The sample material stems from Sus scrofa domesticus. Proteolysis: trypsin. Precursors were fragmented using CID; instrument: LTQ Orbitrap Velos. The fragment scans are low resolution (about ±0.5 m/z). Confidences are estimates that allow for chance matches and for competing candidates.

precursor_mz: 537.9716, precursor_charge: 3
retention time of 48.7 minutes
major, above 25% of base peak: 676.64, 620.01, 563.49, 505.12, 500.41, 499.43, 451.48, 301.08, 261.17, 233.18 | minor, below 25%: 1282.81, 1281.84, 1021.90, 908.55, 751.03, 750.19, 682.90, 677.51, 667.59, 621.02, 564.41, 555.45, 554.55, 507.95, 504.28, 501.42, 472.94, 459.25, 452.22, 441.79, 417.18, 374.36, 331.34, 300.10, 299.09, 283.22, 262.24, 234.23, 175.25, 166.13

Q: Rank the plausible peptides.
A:
- LFIIKPSGFYDRR - almost certain, 99%

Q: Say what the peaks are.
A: 166.13 is y(2) 2+, 175.25 is y(1), 233.18 is a(2), 261.17 is b(2), 301.08 is y(7) 3+, 331.34 is y(2), 374.36 is b(3), 441.79 is y(7)-H2O 2+, 499.43 is y(8) 2+, 554.55 is y(9)-H2O 2+, 563.49 is y(9) 2+, 620.01 is y(10) 2+, 667.59 is y(11)-H2O 2+, 676.64 is y(11) 2+, 750.19 is y(12) 2+, 1281.84 is b(11), 1282.81 is b(11) isotope